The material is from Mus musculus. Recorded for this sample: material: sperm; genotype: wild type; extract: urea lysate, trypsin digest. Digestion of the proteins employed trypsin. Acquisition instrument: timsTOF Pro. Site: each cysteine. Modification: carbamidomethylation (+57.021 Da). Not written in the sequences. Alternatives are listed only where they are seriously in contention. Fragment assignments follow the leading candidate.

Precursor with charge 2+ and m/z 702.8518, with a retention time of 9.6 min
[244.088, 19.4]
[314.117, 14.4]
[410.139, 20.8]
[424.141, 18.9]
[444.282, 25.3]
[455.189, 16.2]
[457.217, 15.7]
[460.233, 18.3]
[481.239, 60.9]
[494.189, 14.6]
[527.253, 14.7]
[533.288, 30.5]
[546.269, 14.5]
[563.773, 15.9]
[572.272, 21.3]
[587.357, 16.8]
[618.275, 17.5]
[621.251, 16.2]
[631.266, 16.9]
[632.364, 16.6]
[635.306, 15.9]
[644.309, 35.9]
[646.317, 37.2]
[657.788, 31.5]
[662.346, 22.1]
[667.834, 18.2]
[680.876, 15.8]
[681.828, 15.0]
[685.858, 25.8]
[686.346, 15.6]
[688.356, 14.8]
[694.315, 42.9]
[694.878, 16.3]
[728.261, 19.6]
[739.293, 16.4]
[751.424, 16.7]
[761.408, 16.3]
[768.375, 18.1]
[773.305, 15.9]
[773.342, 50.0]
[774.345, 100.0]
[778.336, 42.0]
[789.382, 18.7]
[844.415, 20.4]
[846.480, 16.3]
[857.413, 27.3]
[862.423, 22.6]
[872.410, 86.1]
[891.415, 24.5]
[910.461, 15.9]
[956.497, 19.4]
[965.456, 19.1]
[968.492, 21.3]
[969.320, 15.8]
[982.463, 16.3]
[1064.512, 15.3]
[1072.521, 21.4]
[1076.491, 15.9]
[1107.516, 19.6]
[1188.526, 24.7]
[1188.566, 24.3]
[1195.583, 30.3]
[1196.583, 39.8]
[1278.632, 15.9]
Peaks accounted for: none
Sequence: no reliable match